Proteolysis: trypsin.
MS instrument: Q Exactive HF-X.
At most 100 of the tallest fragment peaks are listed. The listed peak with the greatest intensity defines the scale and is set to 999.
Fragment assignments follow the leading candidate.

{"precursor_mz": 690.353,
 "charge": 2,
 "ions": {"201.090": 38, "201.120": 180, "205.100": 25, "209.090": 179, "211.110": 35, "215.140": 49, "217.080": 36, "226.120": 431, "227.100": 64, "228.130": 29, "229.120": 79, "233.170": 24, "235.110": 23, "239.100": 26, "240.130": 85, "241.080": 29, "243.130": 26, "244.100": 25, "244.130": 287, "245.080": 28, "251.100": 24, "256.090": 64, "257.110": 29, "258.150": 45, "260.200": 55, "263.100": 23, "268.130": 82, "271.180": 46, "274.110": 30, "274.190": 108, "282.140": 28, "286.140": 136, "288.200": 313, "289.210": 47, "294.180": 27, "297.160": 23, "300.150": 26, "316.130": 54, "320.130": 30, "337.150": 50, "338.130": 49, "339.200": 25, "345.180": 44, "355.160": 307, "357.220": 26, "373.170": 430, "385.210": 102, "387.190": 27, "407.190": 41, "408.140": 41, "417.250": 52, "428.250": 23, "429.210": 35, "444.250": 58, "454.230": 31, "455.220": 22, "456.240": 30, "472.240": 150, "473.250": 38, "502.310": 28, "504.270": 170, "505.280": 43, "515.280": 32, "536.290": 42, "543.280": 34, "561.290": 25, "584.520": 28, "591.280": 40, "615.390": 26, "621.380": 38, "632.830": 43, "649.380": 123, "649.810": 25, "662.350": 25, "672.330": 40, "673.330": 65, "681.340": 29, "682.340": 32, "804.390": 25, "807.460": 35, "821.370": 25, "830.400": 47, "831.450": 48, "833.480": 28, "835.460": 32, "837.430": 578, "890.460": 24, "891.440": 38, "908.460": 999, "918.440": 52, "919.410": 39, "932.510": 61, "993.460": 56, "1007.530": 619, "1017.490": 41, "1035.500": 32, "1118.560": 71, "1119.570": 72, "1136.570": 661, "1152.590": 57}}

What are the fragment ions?
288.20 [y2]; 417.25 [y3]; 504.27 [y4]; 837.43 [y6]; 908.46 [y7]; 1007.53 [y8]; 1136.57 [y9]; 632.83 [y10 2+]; 244.13 [b2]; 373.17 [b3]; 472.24 [b4]; 543.28 [b5]; 271.18 [y2-NH3]; 890.46 [y7-H2O]; 891.44 [y7-NH3]; 1118.56 [y9-H2O]; 226.12 [b2-H2O]; 227.10 [b2-NH3]; 355.16 [b3-H2O]; 454.23 [b4-H2O]; 455.22 [b4-NH3]; 672.33 [b6-H2O]; 673.33 [b6-NH3]; 345.18 [a3]; 515.28 [a5]; 681.34 [p-H2O 2+]; 217.08 [internal-SE]; 229.12 [internal-EV]; 428.25 [internal-KEVA]; 1119.57 [y9-H2O iso1]

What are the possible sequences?
DKEVAFWSELR (confidence 0.99)

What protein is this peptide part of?
Carboxylesterase 1D (Ces1d, P16303), residues 539 to 549.

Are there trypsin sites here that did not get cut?
1: after K2.